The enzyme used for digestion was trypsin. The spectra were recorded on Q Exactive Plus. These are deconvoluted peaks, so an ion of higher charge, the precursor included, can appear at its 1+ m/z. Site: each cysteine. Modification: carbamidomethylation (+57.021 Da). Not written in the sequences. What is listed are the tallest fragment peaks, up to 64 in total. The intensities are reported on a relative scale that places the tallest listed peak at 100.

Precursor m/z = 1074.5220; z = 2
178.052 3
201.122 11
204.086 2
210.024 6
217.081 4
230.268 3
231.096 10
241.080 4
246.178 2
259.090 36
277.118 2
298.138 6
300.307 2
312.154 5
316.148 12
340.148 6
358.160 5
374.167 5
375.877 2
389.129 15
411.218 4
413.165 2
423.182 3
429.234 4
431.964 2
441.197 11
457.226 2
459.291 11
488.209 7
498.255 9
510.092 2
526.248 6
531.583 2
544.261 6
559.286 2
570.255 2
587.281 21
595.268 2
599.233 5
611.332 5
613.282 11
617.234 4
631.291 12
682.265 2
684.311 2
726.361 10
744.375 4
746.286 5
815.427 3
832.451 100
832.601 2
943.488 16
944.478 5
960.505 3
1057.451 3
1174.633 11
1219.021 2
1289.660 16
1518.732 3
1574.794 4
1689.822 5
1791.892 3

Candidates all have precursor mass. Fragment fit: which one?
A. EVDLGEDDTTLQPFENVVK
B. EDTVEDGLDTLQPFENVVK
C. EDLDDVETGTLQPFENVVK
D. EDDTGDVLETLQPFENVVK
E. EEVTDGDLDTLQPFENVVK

E, namely EEVTDGDLDTLQPFENVVK. Count the b and y ions that match: 6 for A, 8 for B, 6 for C, 5 for D and 11 for E.

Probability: 0.99
Fragment ions: 201.122 is internal-VT | 217.081 is internal-TD | 231.096 is a2 | 241.080 is b2-18 | 246.178 is y2 | 259.090 is b2 | 277.118 is internal-FE | 298.138 is internal-VTD-18 | 316.148 is internal-VTD | 340.148 is b3-18 | 358.160 is b3 | 374.167 is internal-PFE | 389.129 is internal-TDGD | 441.197 is b4-18 | 459.291 is y4 | 488.209 is internal-PFEN | 587.281 is internal-PFENV | 746.286 is b7 | 815.427 is y7-17 | 832.451 is y7 | 943.488 is y8-17 | 960.505 is y8 | 1174.633 is y10 | 1289.660 is y11 | 1574.794 is y14 | 1689.822 is y15